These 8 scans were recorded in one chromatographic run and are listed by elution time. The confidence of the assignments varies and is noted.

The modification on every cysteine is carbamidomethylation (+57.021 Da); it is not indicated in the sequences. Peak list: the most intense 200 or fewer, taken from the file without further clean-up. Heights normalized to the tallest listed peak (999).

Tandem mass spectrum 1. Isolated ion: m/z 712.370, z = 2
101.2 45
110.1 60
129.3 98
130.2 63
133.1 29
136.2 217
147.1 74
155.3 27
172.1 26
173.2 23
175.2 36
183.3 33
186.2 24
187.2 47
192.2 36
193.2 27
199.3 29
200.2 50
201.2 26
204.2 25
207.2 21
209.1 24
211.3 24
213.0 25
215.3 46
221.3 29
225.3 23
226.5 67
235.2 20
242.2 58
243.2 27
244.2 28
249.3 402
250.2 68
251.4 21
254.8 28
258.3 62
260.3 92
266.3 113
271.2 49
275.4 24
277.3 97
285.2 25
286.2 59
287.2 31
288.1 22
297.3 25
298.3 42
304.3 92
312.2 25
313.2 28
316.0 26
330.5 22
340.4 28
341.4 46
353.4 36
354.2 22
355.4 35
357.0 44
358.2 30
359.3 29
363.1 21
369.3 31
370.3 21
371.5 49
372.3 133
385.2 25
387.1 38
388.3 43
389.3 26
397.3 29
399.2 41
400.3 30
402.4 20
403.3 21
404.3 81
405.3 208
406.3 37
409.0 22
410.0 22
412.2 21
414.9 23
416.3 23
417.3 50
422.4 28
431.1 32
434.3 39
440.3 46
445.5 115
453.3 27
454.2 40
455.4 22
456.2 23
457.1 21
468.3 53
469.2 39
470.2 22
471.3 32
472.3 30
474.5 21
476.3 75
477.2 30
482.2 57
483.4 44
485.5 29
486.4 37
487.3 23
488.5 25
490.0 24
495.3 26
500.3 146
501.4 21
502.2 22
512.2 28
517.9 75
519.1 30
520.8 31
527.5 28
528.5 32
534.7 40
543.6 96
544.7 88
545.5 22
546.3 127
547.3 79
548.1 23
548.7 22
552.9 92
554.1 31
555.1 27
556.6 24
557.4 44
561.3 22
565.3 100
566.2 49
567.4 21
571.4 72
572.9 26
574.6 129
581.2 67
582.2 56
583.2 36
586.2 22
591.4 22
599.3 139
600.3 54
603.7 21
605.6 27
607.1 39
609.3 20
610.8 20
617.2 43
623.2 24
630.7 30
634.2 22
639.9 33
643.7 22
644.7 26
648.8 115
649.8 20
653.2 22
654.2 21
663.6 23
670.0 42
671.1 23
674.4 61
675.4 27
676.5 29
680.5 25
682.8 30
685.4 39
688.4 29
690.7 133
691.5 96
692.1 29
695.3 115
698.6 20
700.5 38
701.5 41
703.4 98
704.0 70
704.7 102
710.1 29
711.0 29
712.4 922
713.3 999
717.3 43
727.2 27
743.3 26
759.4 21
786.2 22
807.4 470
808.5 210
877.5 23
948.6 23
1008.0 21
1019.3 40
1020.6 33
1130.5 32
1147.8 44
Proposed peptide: YIQAACK[Carbamyl]TGQIK (fairly high)
Assignments:
249.3 → a2
405.3 → b3
546.3 → y5
445.5 → y4
129.3 → y1-H2O
703.4 → prec-H2O++
277.3 → b2
260.3 → y2
476.3 → b4
147.1 → y1
242.2 → y2-H2O
1147.8 → y10
406.3 → b3 isotope
477.2 → b4 isotope
877.5 → y7
948.6 → y8

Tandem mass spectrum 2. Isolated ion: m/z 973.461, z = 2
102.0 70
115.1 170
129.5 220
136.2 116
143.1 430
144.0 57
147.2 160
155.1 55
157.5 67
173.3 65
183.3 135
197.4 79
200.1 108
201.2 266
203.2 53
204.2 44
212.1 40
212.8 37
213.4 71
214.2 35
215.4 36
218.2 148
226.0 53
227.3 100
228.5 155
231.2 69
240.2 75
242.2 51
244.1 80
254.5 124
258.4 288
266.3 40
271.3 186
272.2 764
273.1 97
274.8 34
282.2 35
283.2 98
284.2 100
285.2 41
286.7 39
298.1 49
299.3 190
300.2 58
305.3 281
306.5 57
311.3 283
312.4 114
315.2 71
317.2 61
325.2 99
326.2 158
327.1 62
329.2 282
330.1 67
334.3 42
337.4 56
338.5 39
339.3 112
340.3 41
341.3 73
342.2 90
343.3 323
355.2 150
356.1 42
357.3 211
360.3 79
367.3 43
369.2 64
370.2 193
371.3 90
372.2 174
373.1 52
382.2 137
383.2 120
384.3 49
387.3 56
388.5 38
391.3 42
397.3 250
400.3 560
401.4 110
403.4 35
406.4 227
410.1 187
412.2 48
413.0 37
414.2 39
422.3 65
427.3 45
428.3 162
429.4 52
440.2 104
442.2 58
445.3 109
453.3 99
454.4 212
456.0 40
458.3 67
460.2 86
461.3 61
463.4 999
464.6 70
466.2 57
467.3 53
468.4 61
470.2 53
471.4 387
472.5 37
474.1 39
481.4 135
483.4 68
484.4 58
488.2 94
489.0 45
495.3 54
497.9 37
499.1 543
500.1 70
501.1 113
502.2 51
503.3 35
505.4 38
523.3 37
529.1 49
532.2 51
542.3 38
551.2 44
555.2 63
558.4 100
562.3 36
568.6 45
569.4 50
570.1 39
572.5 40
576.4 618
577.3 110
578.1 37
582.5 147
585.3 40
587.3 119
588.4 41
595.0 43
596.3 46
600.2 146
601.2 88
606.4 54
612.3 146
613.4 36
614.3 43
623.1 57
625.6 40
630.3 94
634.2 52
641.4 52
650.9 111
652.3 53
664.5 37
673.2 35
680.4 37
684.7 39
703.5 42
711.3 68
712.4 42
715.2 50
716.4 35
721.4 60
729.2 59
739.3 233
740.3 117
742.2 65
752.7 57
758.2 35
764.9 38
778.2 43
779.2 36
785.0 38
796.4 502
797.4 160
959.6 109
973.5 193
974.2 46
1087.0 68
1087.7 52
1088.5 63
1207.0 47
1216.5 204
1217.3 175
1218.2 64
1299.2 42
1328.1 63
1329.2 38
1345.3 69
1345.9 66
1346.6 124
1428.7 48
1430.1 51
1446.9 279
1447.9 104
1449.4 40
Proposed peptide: AAEAGVTEEQ[Deamidated]YGYLGTSAK (low); else AAEAGVTEEQYGYLGTSAK with an M+1 precursor (low)
Assignments for the first candidate:
463.4 → y5
272.2 → b3
576.4 → y6
400.3 → b5
499.1 → b6
796.4 → y8
143.1 → b2
471.4 → a6 or y9-H2O++
343.3 → b4
305.3 → y3
201.2 → y2-NH3
739.3 → y7
406.4 → y4
372.2 → a5
115.1 → a2
147.2 → y1
797.4 → y8 isotope
218.2 → y2
582.5 → b7-H2O
600.2 → b7
382.2 → b5-H2O
481.4 → b6-H2O
1346.6 → y12
740.3 → y7 isotope
136.2 → immonium Y
401.4 → b5 isotope
577.3 → y6 isotope
445.3 → y5-H2O
959.6 → y9
558.4 → y6-H2O
325.2 → b4-H2O
244.1 → a3
500.1 → b6 isotope
464.6 → y5 isotope
711.3 → b8-H2O
1088.5 → y10

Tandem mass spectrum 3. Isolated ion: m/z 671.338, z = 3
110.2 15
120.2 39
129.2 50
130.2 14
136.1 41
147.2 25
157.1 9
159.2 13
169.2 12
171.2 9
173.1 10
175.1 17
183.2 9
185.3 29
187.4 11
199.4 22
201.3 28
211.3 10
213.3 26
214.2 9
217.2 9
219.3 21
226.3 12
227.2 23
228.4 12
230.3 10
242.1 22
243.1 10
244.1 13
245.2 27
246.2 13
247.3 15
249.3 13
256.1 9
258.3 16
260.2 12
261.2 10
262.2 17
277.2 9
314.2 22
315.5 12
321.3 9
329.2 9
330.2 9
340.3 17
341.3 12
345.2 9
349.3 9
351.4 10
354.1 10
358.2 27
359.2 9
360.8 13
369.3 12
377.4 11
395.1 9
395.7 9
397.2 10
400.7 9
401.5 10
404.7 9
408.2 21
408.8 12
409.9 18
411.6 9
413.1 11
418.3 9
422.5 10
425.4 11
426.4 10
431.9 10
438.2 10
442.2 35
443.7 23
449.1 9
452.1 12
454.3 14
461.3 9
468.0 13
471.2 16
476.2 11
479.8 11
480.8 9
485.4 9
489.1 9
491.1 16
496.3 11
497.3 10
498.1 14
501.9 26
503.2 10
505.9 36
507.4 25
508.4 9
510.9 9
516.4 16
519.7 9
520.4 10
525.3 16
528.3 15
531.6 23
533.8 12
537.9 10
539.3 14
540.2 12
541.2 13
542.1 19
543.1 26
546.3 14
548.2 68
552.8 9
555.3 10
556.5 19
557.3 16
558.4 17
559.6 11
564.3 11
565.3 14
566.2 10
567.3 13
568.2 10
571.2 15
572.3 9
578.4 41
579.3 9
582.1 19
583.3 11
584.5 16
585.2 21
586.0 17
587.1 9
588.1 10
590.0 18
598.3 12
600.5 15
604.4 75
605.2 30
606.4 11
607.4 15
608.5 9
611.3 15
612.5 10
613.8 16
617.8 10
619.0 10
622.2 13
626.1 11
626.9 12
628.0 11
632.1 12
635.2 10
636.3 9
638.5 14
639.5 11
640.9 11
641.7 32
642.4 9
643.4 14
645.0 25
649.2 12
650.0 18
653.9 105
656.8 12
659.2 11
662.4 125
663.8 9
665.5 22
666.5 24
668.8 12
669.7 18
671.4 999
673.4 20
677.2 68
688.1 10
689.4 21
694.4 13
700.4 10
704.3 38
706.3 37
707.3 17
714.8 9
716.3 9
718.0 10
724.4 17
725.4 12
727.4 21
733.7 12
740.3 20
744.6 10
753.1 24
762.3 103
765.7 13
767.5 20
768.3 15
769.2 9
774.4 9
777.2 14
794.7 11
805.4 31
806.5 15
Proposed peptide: EDLMGLAIGTHGSN[Deamidated]IQQAR (low); else EDLMGLAIGTHGSNIQQAR with an M+1 precursor (very low); else EDLMGLAIGTHGSNIQQ[Deamidated]AR (very low); else EDLMGLAIGTHGSNIQ[Deamidated]QAR (very low)
Assignments for the first candidate:
762.3 → y15++
677.2 → y13++
358.2 → b3
175.1 → y1
110.2 → immonium H
546.3 → b5
489.1 → b4
359.2 → b3 isotope

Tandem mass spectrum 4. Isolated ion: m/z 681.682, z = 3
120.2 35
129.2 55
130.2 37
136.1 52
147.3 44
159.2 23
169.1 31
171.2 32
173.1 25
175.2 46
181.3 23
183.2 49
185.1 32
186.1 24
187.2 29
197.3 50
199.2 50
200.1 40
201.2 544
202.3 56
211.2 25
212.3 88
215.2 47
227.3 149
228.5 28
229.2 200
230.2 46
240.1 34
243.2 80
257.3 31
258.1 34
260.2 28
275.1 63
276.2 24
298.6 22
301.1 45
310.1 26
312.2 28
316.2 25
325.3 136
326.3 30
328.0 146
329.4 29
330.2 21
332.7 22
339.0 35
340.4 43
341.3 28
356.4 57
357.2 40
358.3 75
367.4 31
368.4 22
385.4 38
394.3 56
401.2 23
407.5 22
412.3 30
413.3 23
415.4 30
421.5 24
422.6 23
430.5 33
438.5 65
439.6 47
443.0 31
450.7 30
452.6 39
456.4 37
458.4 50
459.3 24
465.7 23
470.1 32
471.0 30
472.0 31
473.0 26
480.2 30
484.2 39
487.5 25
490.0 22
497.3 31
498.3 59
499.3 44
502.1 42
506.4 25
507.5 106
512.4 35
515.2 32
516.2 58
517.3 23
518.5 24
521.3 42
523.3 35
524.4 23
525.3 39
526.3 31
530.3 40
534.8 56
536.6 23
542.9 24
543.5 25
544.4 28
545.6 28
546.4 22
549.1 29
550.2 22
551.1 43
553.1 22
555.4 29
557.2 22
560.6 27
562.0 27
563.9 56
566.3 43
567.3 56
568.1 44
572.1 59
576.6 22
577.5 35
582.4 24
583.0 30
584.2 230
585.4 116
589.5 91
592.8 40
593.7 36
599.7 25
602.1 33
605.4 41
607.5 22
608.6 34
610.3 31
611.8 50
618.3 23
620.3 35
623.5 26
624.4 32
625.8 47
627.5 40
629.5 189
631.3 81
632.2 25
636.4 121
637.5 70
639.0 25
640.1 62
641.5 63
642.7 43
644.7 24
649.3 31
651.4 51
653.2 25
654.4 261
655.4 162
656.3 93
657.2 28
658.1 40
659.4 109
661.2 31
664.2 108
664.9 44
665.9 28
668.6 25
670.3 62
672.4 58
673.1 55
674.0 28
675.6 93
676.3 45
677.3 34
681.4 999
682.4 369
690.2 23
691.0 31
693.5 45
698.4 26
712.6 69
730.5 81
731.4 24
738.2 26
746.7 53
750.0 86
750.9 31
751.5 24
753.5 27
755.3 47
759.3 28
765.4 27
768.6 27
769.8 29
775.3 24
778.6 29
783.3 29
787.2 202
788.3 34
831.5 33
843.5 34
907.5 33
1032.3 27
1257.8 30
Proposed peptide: DLEGEN[Deamidated]IEIVFAKPPDQK (medium); else DLEGENIEIVFAKPPDQK with an M+1 precursor (very low)
Assignments for the first candidate:
201.2 → a2
584.2 → y5
229.2 → b2
636.4 → y11++
585.4 → y5 isotope
659.4 → b6
730.5 → b13++
631.3 → a6 or b11++
358.3 → b3
712.6 → y6
275.1 → y2
572.1 → y10++
129.2 → y1-H2O
755.3 → b7-NH3
147.3 → y1
120.2 → immonium F
544.4 → b5

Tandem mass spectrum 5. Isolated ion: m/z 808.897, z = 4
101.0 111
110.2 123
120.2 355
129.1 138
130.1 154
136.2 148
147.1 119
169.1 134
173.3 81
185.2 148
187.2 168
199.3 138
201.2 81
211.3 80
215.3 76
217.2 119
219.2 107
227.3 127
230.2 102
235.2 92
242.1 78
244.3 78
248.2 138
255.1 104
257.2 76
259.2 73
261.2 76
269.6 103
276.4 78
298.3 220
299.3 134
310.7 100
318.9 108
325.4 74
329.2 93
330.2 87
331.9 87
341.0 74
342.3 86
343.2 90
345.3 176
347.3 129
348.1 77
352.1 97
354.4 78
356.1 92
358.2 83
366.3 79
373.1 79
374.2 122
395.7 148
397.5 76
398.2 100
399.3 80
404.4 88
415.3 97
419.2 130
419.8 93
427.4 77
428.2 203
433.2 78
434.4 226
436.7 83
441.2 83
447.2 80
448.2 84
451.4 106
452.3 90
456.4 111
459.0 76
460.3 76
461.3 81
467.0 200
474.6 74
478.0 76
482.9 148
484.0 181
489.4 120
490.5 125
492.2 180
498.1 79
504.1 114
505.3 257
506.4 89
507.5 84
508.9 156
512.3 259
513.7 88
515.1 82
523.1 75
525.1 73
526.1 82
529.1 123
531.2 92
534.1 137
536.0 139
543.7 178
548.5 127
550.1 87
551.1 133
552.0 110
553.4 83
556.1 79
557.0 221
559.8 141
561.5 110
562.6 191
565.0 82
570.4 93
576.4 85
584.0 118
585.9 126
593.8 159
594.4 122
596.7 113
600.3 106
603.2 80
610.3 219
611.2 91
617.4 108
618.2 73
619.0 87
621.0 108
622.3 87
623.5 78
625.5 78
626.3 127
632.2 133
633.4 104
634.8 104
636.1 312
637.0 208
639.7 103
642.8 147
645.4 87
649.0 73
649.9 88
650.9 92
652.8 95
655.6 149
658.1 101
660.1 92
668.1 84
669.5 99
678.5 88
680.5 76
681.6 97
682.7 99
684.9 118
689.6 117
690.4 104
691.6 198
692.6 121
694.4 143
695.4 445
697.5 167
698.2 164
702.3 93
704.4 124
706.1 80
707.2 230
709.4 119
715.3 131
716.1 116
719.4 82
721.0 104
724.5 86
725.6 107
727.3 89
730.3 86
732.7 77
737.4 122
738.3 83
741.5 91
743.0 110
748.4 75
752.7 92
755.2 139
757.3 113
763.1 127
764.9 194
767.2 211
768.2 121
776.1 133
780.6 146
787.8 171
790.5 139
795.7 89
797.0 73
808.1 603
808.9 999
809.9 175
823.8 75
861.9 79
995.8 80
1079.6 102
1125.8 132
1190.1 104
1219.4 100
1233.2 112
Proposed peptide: QLHEQAM[Oxidation]QFGQLLTHLDTTQQMMASSLK with an M+1 precursor (medium); else Q[Deamidated]LHEQAM[Oxidation]QFGQLLTHLDTTQQMMASSLK (very low)
Assignments for the first candidate:
120.2 → immonium F
636.1 → y6 or b5
505.3 → y5
707.2 → b6
434.4 → y4
767.2 → y7
129.1 → y1-H2O
347.3 → y3
768.2 → y7 isotope
147.1 → y1
1233.2 → b21++
506.4 → y5 isotope

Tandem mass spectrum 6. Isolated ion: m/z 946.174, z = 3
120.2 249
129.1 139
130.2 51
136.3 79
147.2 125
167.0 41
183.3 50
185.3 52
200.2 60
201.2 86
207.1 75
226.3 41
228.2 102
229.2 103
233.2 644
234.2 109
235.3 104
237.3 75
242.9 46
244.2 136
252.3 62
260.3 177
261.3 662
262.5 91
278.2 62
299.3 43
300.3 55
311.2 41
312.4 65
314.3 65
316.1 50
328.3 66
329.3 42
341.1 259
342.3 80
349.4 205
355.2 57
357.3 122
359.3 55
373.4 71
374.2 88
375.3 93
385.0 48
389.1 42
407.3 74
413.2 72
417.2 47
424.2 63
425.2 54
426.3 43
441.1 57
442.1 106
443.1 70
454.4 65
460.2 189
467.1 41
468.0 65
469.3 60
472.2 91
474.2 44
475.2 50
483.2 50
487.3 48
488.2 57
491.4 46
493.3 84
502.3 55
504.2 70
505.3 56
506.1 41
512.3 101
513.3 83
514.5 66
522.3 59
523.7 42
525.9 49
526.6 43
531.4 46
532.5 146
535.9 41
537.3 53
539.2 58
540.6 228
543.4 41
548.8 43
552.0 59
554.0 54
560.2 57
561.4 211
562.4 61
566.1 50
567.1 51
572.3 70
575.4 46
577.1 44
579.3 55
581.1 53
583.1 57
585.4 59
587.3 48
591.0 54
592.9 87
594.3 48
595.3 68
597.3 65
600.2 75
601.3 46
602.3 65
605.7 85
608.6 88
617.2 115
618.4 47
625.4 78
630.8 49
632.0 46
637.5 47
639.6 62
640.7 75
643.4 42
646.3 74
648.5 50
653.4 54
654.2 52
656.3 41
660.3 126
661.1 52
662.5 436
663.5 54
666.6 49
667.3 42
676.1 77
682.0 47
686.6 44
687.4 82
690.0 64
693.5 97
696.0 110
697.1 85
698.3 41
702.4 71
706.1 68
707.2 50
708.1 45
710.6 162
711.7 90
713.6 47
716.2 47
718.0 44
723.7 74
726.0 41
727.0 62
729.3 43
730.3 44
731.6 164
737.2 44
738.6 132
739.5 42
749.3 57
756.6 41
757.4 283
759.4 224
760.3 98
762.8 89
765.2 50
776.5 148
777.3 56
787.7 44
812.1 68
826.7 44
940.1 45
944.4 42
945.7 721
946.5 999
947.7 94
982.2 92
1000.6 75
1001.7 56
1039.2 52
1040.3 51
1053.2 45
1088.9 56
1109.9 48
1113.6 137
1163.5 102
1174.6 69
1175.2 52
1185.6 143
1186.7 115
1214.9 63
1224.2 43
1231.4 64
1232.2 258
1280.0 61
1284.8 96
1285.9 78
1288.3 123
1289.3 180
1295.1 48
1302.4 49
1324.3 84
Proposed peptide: LFLNEDDKPHNPMVNAGAIVVTSLIK with an M+1 precursor (low); else LFLNEDDKPHNPMVN[Deamidated]AGAIVVTSLIK (very low); else LFLN[Deamidated]EDDKPHNPMVNAGAIVVTSLIK (very low); else LFLNEDDKPHN[Deamidated]PMVNAGAIVVTSLIK (very low)
Assignments for the first candidate:
261.3 → b2
233.2 → a2
662.5 → b11++
757.4 → y15++
120.2 → immonium F
759.4 → y7
561.4 → y5
460.2 → y4
260.3 → y2
776.5 → b13++
1185.6 → y12
660.3 → y6
147.2 → y1
1288.3 → y24++
617.2 → b5
1186.7 → y12 isotope
760.3 → y7 isotope
1284.8 → y13
374.2 → b3
1285.9 → y13 isotope
1000.6 → y10
373.4 → y3
1174.6 → y22++
562.4 → y5 isotope
1088.9 → b20++
1001.7 → y10 isotope
1039.2 → b19++
618.4 → b5 isotope

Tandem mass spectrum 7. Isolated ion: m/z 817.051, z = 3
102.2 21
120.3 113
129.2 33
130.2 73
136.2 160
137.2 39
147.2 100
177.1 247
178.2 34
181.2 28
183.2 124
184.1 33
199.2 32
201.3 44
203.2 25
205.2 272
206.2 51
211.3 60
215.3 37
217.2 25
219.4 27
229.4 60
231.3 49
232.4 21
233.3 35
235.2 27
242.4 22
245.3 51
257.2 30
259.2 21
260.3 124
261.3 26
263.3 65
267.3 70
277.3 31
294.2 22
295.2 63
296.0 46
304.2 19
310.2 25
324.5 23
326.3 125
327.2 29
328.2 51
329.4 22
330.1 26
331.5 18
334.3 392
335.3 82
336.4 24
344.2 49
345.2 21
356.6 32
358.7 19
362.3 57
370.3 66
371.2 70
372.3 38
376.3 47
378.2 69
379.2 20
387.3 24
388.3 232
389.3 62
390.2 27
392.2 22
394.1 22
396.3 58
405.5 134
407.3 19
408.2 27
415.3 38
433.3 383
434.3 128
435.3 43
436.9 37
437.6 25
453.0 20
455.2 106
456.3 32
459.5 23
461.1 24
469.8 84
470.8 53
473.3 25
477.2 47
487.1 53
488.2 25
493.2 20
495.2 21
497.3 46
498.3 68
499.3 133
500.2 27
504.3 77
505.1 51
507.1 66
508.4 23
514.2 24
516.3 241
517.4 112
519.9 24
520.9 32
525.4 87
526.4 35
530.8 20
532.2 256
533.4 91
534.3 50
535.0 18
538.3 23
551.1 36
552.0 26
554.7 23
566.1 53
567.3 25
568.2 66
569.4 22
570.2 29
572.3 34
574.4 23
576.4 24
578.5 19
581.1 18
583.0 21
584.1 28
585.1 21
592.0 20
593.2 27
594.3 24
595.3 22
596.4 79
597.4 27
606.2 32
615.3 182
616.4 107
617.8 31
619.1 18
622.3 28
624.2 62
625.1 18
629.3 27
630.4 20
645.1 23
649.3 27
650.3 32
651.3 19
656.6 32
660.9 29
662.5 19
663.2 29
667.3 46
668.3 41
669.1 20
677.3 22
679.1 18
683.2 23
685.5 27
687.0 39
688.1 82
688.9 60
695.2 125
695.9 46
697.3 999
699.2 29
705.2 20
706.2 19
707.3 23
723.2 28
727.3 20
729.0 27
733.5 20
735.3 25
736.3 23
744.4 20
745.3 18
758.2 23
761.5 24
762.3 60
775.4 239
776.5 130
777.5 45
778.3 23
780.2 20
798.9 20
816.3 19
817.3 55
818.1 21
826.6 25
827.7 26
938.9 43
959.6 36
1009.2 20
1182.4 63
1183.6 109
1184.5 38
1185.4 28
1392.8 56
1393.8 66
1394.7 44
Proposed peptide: GFEVVYMTEPIDEYCVQQLK with an M+1 precursor (medium)
Assignments:
697.3 → y11++
334.3 → b3
433.3 → b4
205.2 → b2
532.2 → b5
177.1 → a2
516.3 → y4
775.4 → y6
388.3 → y3
615.3 → y5
136.2 → immonium Y
499.3 → y4-NH3
776.5 → y6 isotope
434.3 → b4 isotope
695.2 → b6
260.3 → y2
120.3 → immonium F
517.4 → y4 isotope
147.2 → y1
533.4 → b5 isotope
469.8 → y7++
389.3 → y3 isotope
1392.8 → y11
500.2 → y4-NH3 isotope

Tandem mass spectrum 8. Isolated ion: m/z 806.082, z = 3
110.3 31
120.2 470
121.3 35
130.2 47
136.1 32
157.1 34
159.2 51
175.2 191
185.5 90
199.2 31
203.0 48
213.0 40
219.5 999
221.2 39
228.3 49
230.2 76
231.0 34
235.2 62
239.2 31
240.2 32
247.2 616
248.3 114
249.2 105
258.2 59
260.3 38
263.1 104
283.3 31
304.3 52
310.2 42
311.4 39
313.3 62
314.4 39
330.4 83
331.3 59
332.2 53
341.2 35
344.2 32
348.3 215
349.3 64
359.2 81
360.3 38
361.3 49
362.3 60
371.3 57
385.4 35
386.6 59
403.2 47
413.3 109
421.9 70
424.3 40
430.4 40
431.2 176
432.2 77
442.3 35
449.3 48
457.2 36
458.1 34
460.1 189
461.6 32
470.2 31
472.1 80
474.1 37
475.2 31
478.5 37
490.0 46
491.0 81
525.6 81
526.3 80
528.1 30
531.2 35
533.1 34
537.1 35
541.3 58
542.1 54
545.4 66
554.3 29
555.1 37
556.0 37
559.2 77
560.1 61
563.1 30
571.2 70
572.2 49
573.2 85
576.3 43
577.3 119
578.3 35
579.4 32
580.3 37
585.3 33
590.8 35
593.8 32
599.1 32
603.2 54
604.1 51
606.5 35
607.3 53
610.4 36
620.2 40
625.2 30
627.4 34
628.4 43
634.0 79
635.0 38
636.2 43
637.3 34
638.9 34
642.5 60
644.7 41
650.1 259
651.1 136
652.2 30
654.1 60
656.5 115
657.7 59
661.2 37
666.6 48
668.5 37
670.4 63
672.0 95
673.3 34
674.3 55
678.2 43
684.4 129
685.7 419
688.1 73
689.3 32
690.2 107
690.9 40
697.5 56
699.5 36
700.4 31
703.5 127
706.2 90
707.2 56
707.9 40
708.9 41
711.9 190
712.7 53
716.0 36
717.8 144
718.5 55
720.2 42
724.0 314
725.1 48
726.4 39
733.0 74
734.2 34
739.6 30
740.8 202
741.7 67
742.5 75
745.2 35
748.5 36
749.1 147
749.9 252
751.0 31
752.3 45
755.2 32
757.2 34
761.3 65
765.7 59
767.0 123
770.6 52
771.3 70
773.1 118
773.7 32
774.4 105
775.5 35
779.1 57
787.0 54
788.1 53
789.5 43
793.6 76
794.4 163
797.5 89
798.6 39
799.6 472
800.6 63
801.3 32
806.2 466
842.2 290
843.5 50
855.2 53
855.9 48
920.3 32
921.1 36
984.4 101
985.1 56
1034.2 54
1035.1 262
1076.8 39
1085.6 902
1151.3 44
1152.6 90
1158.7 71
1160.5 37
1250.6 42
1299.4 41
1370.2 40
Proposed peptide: VFTTQELVQ[Deamidated]AFTHAPAALEADR (low)
Assignments:
219.5 → a2
1085.6 → y20++
247.2 → b2
799.6 → y15++
120.2 → immonium F
685.7 → y13++
724.0 → y20+++
1035.1 → y19++
650.1 → y12++
749.9 → y14++
348.3 → b3
175.2 → y1
431.2 → b4-H2O
577.3 → b5
984.4 → y18++
706.2 → b6
361.3 → y3
449.3 → b4
578.3 → b5 isotope

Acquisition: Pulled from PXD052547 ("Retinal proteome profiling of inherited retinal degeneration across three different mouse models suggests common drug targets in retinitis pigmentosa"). Origin (species): Mus musculus. The sample: material: retina; genotype: RhoP23H/WT heterozygous; health: retinitis pigmentosa model (autosomal dominant). The peptides come from proteins digested with trypsin. Tandem mass spectra were obtained on Orbitrap Fusion Lumos by means of HCD fragmentation. Fragment masses are of low resolution, good to about 0.5 m/z.